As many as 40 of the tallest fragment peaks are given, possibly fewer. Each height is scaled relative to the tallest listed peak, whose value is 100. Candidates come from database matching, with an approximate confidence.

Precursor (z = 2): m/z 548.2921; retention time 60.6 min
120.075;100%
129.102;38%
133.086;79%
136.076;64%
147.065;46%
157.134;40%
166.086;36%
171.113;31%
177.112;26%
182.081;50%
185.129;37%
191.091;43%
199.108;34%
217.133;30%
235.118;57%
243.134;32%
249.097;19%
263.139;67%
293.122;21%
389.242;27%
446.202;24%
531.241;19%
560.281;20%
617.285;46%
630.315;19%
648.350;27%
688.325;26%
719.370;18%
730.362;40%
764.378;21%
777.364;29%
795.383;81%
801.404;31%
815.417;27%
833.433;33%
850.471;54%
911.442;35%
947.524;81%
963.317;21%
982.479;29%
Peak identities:
| m/z | ion |
|---|---|
| 136.076 | imm(Y) |
| 182.081 | y1 |
| 157.134 | a2 |
| 185.129 | b2 |
| 911.442 | y7 |
| 801.404 | b7 |
| 982.479 | y8 |
| 764.378 | y6 |
| 560.281 | y4 |
Sequence: IAFGFHQLY (almost certain)
Molecular formula: C55H74N12O12
Precursor mass error: +13.4 ppm
Explained intensity: 21%
Bond coverage: 6 of 8
Protein match: Peroxisomal membrane protein PEX14 (PEX14, O75381)
Position in protein: 119-127
Residues the ladder does not order: G4-F5, H6-Q7

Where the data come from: Sampled organism(s): Homo sapiens. Proteolytic digestion was not part of the sample preparation. The instrument used was Q Exactive.